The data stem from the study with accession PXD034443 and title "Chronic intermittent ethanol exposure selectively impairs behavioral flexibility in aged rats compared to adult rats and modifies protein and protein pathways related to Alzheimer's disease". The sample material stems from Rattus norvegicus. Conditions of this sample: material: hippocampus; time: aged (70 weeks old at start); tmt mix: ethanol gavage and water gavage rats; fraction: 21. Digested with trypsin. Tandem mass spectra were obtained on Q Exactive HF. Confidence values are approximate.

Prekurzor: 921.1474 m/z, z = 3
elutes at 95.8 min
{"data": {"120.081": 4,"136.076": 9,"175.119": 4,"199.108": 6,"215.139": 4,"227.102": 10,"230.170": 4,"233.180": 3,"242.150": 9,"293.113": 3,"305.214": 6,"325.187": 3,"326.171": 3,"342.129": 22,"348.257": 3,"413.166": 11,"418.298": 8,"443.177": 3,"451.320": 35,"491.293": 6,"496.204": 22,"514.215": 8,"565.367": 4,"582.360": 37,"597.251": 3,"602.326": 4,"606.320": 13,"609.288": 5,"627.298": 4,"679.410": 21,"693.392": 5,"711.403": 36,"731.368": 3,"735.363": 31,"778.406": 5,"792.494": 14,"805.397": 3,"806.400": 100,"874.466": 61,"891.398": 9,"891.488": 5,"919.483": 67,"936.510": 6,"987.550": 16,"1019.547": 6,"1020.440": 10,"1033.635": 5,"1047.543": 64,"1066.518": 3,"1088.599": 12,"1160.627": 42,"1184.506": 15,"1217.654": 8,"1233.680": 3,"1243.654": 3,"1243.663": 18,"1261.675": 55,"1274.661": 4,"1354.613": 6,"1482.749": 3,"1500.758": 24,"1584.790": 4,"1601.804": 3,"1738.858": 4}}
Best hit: [TMTpro]-WDEALQLTPEDATLYEMK[TMTpro]
Assignment confidence: 99%
Also possible: none close
Precursor mass error: +1.0 ppm
Share of listed intensity explained: 81%
Cleavages seen: 15 of 17
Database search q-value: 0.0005
Source protein: Tetratricopeptide repeat domain 33 (Ttc33, A0ABK0LRU6)
Stretches of unproven order: P9-E10, D11-A12
Fragment annotation: y1+ = 451.320 | y2+ = 582.360 | y3+ = 711.403 | y4+ = 874.466 | y5+ = 987.550 | y6+ = 1088.599 | y8+ = 1274.661 | y10+ = 1500.758 | y11+ = 1601.804 | b1+ = 491.293 | b2+ = 606.320 | b3+ = 735.363 | b4+ = 806.400 | b5+ = 919.483 | b6+ = 1047.543 | b7+ = 1160.627 | b8+ = 1261.675 | y3-H2O+ = 693.392 | y10-H2O+ = 1482.749 | b8-H2O+ = 1243.663 | b11-H2O+ = 1584.790 | a4+ = 778.406 | a5+ = 891.488 | a6+ = 1019.547 | a8+ = 1233.680 | int TP = 199.108 | int LT = 215.139 | int PE = 227.102 | int LQ = 242.150 | int YE = 293.113 | int PED = 342.129 | int PEDA = 413.166 | int TPED = 443.177 | int PEDAT = 514.215 | int PEDATL = 627.298 | Imm-Y = 136.076 | cleaved tag = 305.214
Apparently also in the isolation window: [TMTpro]-IFNIQLEDEGLYEC[Carbamidomethyl]EAENIR, 3+, precursor 920.46. Ions: y1+ = 175.119 | b2+ = 565.367 | y5+ = 602.326 | b3+ = 679.410 | y6+ = 731.368 | b4+ = 792.494 | y7+ = 891.398 | y8+ = 1020.440 | b6+ = 1033.635